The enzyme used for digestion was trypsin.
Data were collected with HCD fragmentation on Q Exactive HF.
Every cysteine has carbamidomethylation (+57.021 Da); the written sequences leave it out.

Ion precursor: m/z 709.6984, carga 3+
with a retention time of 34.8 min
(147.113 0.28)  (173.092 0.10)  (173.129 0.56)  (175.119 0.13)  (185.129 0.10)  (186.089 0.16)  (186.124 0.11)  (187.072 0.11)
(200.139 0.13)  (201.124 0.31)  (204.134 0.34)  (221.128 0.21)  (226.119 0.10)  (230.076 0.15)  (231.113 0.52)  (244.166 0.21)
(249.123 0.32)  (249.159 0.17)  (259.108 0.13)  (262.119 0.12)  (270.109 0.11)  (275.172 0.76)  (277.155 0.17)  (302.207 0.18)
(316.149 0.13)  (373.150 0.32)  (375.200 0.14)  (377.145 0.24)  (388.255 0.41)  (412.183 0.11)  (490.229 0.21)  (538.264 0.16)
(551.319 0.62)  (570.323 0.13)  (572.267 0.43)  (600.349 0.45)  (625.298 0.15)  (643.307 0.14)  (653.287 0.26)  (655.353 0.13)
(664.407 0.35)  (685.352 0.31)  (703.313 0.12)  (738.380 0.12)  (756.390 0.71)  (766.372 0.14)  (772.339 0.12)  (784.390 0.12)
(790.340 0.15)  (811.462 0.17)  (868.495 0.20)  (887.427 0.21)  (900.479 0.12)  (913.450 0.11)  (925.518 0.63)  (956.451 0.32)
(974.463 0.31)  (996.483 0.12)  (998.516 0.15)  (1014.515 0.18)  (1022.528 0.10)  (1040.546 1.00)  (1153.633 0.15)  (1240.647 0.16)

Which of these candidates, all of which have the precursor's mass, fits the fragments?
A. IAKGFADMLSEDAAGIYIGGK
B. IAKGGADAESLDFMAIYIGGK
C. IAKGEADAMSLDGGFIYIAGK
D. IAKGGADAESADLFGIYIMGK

The answer is C. Matched b and y ions stand at 3 for A, 3 for B, 18 for C and 3 for D.

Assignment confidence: 0.99
Interpreted peaks:
* 147.113 = y1
* 173.129 = internal SL-CO
* 185.129 = b2
* 186.124 = y2-H2O
* 187.072 = internal GE
* 200.139 = internal AK
* 201.124 = internal SL
* 204.134 = y2
* 230.076 = internal DGG
* 262.119 = internal GGF
* 275.172 = y3
* 277.155 = b6-NH3++
* 316.149 = internal SLD
* 375.200 = internal GGFI
* 377.145 = internal DGGF
* 388.255 = y4
* 551.319 = y5
* 570.323 = b6
* 664.407 = y6
* 685.352 = b7
* 738.380 = b8-H2O
* 756.390 = b8
* 811.462 = y7
* 868.495 = y8
* 887.427 = b9
* 925.518 = y9
* 956.451 = b10-H2O
* 974.463 = b10
* 1022.528 = y10-H2O
* 1040.546 = y10
* 1153.633 = y11
* 1240.647 = y12